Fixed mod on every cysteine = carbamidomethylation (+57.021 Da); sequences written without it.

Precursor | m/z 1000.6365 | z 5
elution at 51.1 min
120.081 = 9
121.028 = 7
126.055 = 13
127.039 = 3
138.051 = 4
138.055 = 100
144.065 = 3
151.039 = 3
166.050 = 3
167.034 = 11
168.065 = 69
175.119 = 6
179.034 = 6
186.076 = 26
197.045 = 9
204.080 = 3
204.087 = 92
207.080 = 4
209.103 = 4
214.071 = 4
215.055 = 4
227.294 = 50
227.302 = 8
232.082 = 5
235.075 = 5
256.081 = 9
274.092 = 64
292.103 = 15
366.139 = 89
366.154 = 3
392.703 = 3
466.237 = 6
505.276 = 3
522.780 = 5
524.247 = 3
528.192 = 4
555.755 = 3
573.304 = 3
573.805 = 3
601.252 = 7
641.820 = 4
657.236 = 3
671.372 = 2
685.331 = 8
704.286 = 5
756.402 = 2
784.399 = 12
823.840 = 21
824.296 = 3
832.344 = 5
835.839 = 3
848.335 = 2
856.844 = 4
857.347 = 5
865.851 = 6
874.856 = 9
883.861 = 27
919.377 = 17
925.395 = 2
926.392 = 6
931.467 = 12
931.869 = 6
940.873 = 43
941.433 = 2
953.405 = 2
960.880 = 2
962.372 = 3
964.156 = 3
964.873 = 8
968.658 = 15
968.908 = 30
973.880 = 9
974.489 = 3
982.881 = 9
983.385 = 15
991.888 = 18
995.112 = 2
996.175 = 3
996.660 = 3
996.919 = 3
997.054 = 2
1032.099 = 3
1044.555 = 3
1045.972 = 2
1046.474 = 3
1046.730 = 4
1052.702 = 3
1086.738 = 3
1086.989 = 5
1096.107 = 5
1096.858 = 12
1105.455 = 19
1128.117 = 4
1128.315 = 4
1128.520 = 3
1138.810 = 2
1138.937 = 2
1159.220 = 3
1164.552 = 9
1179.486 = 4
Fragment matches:
641.820,y11^2+
209.103,b2
685.331,b6
784.399,b7
392.703,b7^2+
931.467,b8
466.237,b8^2+
1044.555,b9
522.780,b9^2+
573.304,b10^2+
756.402,a7
138.055,oxonium HexNAc fragment
144.065,oxonium HexNAc fragment
168.065,oxonium HexNAc-2H2O
186.076,oxonium HexNAc-H2O
204.087,oxonium HexNAc
274.092,oxonium NeuAc-H2O
292.103,oxonium NeuAc
366.139,oxonium HexHexNAc
528.192,oxonium Hex2HexNAc
657.236,oxonium HexHexNAcNeuAc
1096.858,Y1^3+
1164.552,Y2^3+
120.081,imm F
573.805,b10^2+ isotope
Leading candidate: HAELSFVFLTDGVTGN(HexNAc4Hex5NeuAc1)DSLHESAHSMRK
Probability: 90%
PTMs: an N-glycan of composition HexNAc4Hex5NeuAc1 on N16
Theoretical neutral mass: 4998.1494 Da
Precursor mass error: -0.6 ppm
Backbone bonds with an ion: 7 of 27
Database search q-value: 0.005
Protein: Collagen alpha-2(VI) chain (COL6A2, P12110)
Precursor neutral mass: 4998.146 Da
Residues whose order the peaks leave open: H1-A2, E3-F6, D11-D17, S18-K28

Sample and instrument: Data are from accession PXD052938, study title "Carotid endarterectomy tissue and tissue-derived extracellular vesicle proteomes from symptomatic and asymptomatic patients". The specimen is from Homo sapiens. Proteins were subjected to digestion with trypsin. Fragmentation was carried out by HCD, with Orbitrap Exploris 480 as the instrument.